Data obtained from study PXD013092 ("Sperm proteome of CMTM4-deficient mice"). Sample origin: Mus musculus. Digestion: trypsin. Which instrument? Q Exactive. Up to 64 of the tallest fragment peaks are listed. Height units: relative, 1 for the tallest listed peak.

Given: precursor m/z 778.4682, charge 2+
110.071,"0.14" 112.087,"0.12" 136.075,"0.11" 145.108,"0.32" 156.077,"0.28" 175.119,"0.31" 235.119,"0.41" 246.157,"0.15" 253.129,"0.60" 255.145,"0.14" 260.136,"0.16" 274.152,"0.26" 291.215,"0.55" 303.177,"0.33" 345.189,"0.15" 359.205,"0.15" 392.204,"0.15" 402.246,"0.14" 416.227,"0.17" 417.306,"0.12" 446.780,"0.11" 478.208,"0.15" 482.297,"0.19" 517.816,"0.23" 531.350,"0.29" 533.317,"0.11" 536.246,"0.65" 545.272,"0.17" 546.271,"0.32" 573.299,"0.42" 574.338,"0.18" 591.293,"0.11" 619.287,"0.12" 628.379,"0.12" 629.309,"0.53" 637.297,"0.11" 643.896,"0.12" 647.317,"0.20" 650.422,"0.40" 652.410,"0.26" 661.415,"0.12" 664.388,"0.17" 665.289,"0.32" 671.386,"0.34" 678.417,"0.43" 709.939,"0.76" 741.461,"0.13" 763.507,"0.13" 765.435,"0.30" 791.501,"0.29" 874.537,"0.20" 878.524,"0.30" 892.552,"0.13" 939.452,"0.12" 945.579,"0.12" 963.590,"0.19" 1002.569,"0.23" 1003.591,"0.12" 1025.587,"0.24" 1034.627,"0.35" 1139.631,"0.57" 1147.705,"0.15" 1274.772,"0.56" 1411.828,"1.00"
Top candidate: [+144.1021]-K[+144.1021]NFLTAAIRPH [99%]
Mods: an iTRAQ 4-plex tag on the N-terminus and an iTRAQ 4-plex tag on K1 | Share of listed intensity explained: 43% | Backbone bonds with an ion: 10 of 10 | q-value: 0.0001 | Precursor neutral mass: 1554.922 Da | Cleavage: one end was not made by the enzyme
What each peak is: 110.071 = Imm-H; 112.087 = Imm-R-17; 145.108 = cleaved tag; 156.077 = y1; 235.119 = y2-18; 253.129 = y2; 392.204 = y3-17; 417.306 = b1; 446.780 = b5(2+); 482.297 = b6(2+); 517.816 = b7(2+); 531.350 = b2; 643.896 = b9-17(2+); 650.422 = a3; 652.410 = b9(2+); 664.388 = y6; 678.417 = b3; 763.507 = a4; 765.435 = y7; 791.501 = b4; 874.537 = b5-18; 878.524 = y8; 892.552 = b5; 945.579 = b6-18; 963.590 = b6; 1025.587 = y9; 1034.627 = b7; 1139.631 = y10; 1147.705 = b8